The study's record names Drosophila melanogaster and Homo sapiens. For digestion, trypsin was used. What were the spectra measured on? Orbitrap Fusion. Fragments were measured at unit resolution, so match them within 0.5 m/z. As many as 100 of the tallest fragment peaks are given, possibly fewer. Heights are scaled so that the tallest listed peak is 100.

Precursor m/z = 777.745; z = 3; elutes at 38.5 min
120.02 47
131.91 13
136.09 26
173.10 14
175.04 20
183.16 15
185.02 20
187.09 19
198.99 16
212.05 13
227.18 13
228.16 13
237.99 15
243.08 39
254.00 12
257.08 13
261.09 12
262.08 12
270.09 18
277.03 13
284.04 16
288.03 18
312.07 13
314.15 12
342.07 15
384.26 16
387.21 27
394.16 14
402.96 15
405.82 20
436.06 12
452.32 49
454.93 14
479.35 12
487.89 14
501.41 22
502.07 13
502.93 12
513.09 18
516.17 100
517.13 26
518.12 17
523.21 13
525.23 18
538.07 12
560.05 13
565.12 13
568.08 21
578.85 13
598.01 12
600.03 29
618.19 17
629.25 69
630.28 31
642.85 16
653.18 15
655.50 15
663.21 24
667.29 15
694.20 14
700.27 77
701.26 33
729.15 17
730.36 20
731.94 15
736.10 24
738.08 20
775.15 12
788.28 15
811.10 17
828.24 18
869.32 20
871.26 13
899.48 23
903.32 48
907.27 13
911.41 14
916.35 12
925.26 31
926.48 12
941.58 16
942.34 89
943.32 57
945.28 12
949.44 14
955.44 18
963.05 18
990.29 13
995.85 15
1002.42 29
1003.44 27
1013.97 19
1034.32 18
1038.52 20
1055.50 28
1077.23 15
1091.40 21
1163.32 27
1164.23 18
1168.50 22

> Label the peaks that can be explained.
175.04 is y1; 387.21 is y3; 516.17 is y4; 629.25 is y5; 700.27 is y6; 942.34 is y8; 1055.50 is y9; 1168.50 is y10; 1034.32 is b10; 1163.32 is b11; 653.18 is b7-H2O; 270.09 is y2-H2O or b3-H2O; 288.03 is y2 or b3; 120.02 is immonium F; 517.13 is y4 M+1; 630.28 is y5 M+1; 701.26 is y6 M+1; 943.32 is y8 M+1; 1164.23 is b11 M+1

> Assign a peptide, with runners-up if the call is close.
LSSPSAQESFELLNQAIEVLR (confidence 0.99)

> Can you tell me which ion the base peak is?
The peak at m/z 516.17 belongs to y4, i.e. the last 4 residues (EVLR), charge 1+.